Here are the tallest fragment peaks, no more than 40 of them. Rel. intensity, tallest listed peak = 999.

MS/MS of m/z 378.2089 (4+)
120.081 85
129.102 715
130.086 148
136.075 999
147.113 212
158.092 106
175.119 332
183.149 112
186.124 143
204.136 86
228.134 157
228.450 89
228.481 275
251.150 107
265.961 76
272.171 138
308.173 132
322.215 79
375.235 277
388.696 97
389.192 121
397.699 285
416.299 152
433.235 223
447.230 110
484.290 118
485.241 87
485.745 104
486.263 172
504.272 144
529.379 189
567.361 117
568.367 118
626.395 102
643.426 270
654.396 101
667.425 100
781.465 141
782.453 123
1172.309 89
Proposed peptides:
  AAEHRQTVLESIR (fairly high)
Modified residues: none; Molecular formula: C63H108N22O21; Theoretical neutral mass: 1508.8059 Da; Mass error: +0.4 ppm; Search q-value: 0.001; Protein's organism: Homo sapiens; Measured neutral mass: 1508.806 Da
Interpreted peaks: y1-NH3 158.092, y1 175.119, y3 375.235, b7-H2O^2 388.696, b7^2 397.699, b8^2 447.230, y4-H2O 486.263, y4 504.272

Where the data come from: The sample was taken from Homo sapiens. The proteins underwent trypsin digestion. Tandem mass spectra were obtained on Orbitrap Exploris 480 by means of HCD fragmentation.